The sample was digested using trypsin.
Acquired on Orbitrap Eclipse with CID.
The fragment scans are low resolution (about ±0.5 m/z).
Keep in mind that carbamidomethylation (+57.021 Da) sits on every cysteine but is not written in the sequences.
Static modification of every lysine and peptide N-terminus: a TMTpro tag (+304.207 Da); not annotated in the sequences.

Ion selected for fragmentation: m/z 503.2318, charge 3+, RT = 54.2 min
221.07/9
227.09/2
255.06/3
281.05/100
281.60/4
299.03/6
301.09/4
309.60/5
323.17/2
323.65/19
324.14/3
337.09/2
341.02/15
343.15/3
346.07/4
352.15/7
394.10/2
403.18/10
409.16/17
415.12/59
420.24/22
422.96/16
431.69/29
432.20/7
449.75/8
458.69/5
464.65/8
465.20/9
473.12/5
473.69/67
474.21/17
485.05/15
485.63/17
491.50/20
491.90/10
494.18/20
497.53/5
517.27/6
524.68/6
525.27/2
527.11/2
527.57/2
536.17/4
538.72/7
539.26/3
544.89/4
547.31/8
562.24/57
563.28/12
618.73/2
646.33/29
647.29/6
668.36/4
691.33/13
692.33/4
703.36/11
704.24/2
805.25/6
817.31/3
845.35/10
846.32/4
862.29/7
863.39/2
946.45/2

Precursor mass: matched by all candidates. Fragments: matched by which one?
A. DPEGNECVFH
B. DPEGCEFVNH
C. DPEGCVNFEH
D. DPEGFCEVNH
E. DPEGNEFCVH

E

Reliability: 0.99
Ion assignments: 255.06 -> y2, 281.60 -> y4(2+), 323.65 -> b3(2+), 346.07 -> y5(2+), 403.18 -> y6(2+), 409.16 -> b5(2+), 415.12 -> y3, 420.24 -> b1, 431.69 -> y7(2+), 464.65 -> b6-H2O(2+), 473.69 -> b6(2+), 517.27 -> b2, 544.89 -> y9(2+), 547.31 -> b7(2+), 562.24 -> y4, 563.28 -> y4+i, 646.33 -> b3, 647.29 -> b3+i, 691.33 -> y5, 692.33 -> y5+i, 703.36 -> b4, 704.24 -> b4+i, 805.25 -> y6, 817.31 -> b5, 845.35 -> y7-NH3, 846.32 -> y7-NH3+i, 862.29 -> y7, 863.39 -> y7+i, 946.45 -> b6